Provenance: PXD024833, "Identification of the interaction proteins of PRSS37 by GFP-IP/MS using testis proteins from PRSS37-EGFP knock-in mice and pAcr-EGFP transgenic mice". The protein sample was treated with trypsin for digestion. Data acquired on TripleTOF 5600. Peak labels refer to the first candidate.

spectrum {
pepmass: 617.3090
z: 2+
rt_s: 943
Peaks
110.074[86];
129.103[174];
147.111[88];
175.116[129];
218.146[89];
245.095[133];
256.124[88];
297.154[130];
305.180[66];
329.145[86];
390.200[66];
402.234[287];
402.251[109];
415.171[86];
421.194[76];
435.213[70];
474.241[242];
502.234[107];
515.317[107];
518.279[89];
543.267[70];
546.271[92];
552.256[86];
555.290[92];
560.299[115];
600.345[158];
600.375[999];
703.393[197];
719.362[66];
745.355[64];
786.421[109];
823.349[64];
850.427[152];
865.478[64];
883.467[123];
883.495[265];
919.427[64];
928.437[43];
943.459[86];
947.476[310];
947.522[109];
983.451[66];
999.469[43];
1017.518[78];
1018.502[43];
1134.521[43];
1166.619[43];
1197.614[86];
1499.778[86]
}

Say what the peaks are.
147.111 y1 +K, 218.146 y2 +A, 305.180 y3 +S, 402.234 y4 +P, 515.317 y5 +L, 703.393 y7 +ST, 850.427 y8 +M[Oxidation], 947.476 y9 +P, 474.241 y9++

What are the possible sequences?
ASQPM[Oxidation]STLPSAK - 99%

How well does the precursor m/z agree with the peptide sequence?
A theoretical m/z of 617.3108 puts the error at -2.9 ppm.

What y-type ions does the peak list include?
y1, y2, y3, y4, y5, y7, y8 and y9.

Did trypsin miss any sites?
No missed sites.

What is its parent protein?
Ly6/PLAUR domain-containing protein 4 (Lypd4, Q8BVP6), residues 129 to 140.